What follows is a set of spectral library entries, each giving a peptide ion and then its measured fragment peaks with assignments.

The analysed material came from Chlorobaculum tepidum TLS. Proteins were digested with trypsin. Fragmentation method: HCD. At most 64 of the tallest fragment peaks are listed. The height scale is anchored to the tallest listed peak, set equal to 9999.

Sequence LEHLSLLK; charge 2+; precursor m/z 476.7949
181.0969=2174
183.1127=1147
185.0918=1261
195.0875=8002
197.1282=3278
201.0867=1498
201.1233=2885
203.1024=2861
209.0915=1955
213.0869=2707
215.1389=5517 (a2)
217.1330=1885
228.1345=1439
231.0974=2812
234.1446=1987
235.1076=1249
243.1338=1776 (b2)
248.1141=1720
249.0979=1770
251.1499=3152
260.1971=3567 (y2)
266.1248=9999
267.1087=2678
268.1291=2773
276.1707=1412
280.1655=1678
296.1970=1111
298.1763=1154
302.1344=1929
314.1512=1020
329.1970=2190
332.1610=1045
334.1511=2956
334.1871=1760
338.1828=1515 (internal-HLS)
339.1667=1688
347.2079=1526
355.7319=8920 (y6++)
357.1772=6523
362.1833=1333 (b3-H2O)
363.1776=1971
380.1930=4279 (b3)
411.2479=1537 (y7-H2O++)
413.2264=1023
433.2563=1181
448.2647=1482
451.2666=2088 (internal-HLSL)
458.2394=1031
459.2766=995
460.3127=3186 (y4)
493.2766=1538 (b4)
536.3543=1214
562.2988=2795 (b5-H2O)
564.3496=1822
573.3971=3967 (y5)
580.3087=2180 (b5)
626.3359=999
675.3800=2103 (b6-H2O)
689.3630=1909
693.3915=2949 (b6)
710.4559=4792 (y6)
742.3560=993
839.4960=1758 (y7)
930.5059=1346
Chance of being right: 99%

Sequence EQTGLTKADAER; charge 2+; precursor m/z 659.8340
212.1029=1223
215.1385=640 (internal-LT)
223.0714=517
230.1497=1035 (internal-TK)
233.1316=3691
240.0976=3601 (b2-H2O)
241.0818=1534 (b2-NH3)
258.1080=2363 (b2)
261.1269=1208
272.1606=763 (internal-TGL)
287.1368=702 (y2-NH3)
304.1625=462 (y2)
310.1579=459
323.1354=1280
324.1199=508
340.1618=469
341.1457=1706 (b3-H2O)
345.2136=1618
355.1966=694
375.1987=5248 (y3)
380.1561=2439
395.7064=726 (y7++)
398.1670=2380 (b4-H2O)
424.1883=492
428.2499=655
441.2148=456
471.7547=502 (y9-H2O++)
480.7588=1781 (y9++)
490.2256=1557 (y4)
511.2528=581 (b5-H2O)
522.2776=1000 (y10-H2O++)
531.2830=3305 (y10++)
561.2629=5258 (y5)
562.1411=532
577.7903=503
586.3056=1046 (y11-H2O++)
586.7991=1523 (y11-NH3++)
595.3138=864 (y11++)
612.3030=646 (b6-H2O)
627.7656=496
633.3123=588
641.8225=2322
642.3150=2944
650.8277=9008 (prec-H2O++)
689.3576=4973 (y6)
703.3423=963
714.3461=496
790.4054=9799 (y7)
814.3807=772
829.4390=509 (b8)
895.4078=620
903.4886=2196 (y8)
926.4496=490 (b9-H2O)
930.4671=1523
944.4662=610 (b9)
960.5103=6362 (y9)
994.4648=1649
1000.4647=900
1000.5721=589
1022.4970=506
1043.5515=471 (y10-H2O)
1058.4597=1257
1061.5575=9999 (y10)
1097.9073=451
Chance of being right: 99%